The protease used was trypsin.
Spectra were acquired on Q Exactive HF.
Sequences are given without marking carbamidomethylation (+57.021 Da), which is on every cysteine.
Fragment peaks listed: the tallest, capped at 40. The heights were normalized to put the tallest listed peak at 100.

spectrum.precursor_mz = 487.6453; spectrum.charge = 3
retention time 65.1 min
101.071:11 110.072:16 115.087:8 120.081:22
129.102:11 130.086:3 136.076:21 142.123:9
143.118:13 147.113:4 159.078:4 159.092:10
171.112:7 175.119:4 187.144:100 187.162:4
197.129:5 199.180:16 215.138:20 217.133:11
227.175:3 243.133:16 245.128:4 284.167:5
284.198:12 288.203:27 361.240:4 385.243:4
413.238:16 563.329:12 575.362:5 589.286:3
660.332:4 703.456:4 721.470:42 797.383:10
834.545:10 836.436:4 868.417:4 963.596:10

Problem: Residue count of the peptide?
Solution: 13 amino acid residues.

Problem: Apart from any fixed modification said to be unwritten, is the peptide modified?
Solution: None to report.

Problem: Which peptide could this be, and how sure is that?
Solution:
1. TIGLIEIPVKLHK, firm

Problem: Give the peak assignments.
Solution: Imm-H (110.072), y1-H2O (129.102), y1-NH3 (130.086), IG-CO internal (143.118), y1 (147.113), IG internal (171.112), a2 (187.144), b2-H2O (197.129), LI-CO internal (199.180), b2 (215.138), LI internal (227.175), IE internal (243.133), y2 (284.167), IGL internal (284.198), y6^2+ (361.240), b4 (385.243), GLIE internal (413.238), PVKLH internal (575.362), y6 (721.470), y7 (834.545), y8 (963.596)

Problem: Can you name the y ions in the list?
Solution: y1, y2, y6, y7 and y8.

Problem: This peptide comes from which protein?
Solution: Large ribosomal subunit protein bL9 (rplI, Q8DRS8), residues 125 to 137.